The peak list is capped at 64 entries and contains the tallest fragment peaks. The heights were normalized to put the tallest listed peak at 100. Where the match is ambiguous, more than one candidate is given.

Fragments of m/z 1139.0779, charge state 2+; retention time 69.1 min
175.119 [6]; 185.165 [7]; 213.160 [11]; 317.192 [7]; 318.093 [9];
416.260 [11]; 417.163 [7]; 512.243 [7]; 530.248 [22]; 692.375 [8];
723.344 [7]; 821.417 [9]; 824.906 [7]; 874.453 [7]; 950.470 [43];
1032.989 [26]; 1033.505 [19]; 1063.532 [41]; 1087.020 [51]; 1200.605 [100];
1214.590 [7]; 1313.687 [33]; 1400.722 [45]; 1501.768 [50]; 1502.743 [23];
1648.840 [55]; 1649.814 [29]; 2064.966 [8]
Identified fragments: y10 = 1200.605, y14 = 1648.840, y13 = 1501.768, y12 = 1400.722, y8 = 950.470, y9 = 1063.532, y11 = 1313.687, y18++ = 1032.989, b5 = 530.248, y4 = 416.260, b2 = 213.160, y7 = 821.417, int. SDD = 318.093, y6 = 692.375, y18 = 2064.966, y15++ = 874.453, int. VSDD = 417.163, b11 = 1214.590, a2 = 185.165, b5-H2O = 512.243, y3 = 317.192, y1 = 175.119
Proposed peptides:
1. IVSDDVFTSIHIEEFEVAAR: near certain
Formula: C102H157N25O34; Theoretical neutral mass: 2276.1325 Da; Error: +3.8 ppm; Cleavages seen: 14 of 19; Source protein: DNA-directed RNA polymerase subunit beta (rpoB, Q57CP8); Residues: 831-850; Taxon: Brucella abortus

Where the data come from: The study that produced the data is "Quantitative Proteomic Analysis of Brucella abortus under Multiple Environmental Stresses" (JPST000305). The biological source of the sample is Brucella abortus. Conditions of this sample: strain: 104-M; material: cells. enzyme=trypsin. Measurements were performed with Q Exactive as the instrument.